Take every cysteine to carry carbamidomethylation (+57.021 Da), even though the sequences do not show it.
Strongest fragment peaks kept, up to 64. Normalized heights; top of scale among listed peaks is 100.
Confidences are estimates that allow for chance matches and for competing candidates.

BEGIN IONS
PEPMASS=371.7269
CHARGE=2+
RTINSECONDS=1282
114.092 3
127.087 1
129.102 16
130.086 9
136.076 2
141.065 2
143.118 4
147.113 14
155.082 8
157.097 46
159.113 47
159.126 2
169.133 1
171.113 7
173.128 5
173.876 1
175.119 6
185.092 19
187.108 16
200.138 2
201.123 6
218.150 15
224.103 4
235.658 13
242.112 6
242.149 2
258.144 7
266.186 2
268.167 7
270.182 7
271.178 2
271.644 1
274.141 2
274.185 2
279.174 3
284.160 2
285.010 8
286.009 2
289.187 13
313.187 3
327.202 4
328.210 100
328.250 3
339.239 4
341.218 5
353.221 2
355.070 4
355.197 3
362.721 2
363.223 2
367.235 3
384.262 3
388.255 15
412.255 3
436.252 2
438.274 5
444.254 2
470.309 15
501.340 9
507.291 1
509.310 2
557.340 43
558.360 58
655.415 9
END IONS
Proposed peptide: SPGLVAAK, probability 0.99
PTMs: none
Calculated mass: 741.4385 Da
Share of listed intensity explained: 66%
Backbone bonds with an ion: 7 of 7
Source protein: Plastid lipid-associated protein/fibrillin conserved domain-containing protein (AXG93_4548s1220, A0A176W8V6)
Taxon: Marchantia polymorpha
Peak assignments:
y7^2	328.210
y6	558.360
a2	157.097
b2	185.092
y1-H2O	129.102
y4	388.255
y2	218.150
y1	147.113
y3	289.187
y5	501.340
y1-NH3	130.086
y7	655.415
PG internal	155.082
PGL internal	268.167
GL internal	171.113
GLV internal	270.182
y2-NH3	201.123
b3	242.112
GLVA internal	341.218
PGLVA internal	438.274
a4	327.202
b3-H2O	224.103
GL-CO internal	143.118
b4	355.197
PGLV internal	367.235
VAA internal	242.149
p-H2O^2	362.721
PGLVAA internal	509.310
y3-H2O	271.178
y2-H2O	200.138
b5-H2O	436.252
b6-H2O	507.291
PG-CO internal	127.087

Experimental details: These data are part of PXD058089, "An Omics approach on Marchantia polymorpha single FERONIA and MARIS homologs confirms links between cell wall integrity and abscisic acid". Source species: Marchantia polymorpha. The sample: run type: fraction series; material: thallus with rhizoids; pooled conditions: Tak-1, Tak-2, Mpfer-1, Mpmri-1; extract: strong cation exchange fractionation; fraction: SCX fraction 6. Protein cleavage by trypsin. Fragment spectra were generated by HCD and measured on Q Exactive Plus.